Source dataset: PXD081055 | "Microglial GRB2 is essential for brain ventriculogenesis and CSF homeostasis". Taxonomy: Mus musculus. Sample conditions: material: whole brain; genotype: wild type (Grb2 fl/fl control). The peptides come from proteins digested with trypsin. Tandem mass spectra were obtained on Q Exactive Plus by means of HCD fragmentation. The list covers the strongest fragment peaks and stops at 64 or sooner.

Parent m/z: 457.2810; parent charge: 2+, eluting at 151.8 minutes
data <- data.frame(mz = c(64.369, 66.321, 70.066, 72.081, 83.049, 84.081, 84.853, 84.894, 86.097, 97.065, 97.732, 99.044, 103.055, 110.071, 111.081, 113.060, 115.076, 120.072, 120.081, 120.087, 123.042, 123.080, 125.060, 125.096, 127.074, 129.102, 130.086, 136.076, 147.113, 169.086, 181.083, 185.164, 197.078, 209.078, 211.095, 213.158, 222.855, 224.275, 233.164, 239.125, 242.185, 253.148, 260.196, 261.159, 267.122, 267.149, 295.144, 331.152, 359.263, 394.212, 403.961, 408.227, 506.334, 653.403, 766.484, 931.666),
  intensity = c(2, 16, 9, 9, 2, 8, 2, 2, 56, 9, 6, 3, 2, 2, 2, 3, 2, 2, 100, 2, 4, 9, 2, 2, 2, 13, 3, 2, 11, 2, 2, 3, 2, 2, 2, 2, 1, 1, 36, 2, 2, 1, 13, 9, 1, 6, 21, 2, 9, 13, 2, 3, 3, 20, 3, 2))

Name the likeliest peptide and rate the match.
FLFFVLK
Certainty: 99%

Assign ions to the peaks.
- y1+, 147.113
- y2+, 260.196
- y3+, 359.263
- y4+, 506.334
- y5+, 653.403
- y6+, 766.484
- b2+, 261.159
- b3+, 408.227
- y1-H2O+, 129.102
- y1-NH3+, 130.086
- y2-H2O+, 242.185
- a2+, 233.164
- internal VL-CO, 185.164
- internal VL, 213.158
- internal FF-CO, 267.149
- internal FF, 295.144
- internal FFV, 394.212
- immonium V, 72.081
- immonium K-NH3, 84.081
- immonium L/I, 86.097
- immonium F, 120.081

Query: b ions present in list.
b2 and b3.

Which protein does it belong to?
Protein HID1 (Hid1, Q8R1F6), residues 385 to 391.

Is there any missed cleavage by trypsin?
Zero.

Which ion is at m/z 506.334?
m/z 506.334 is y4+: the last 4 residues (FVLK), charge 1+.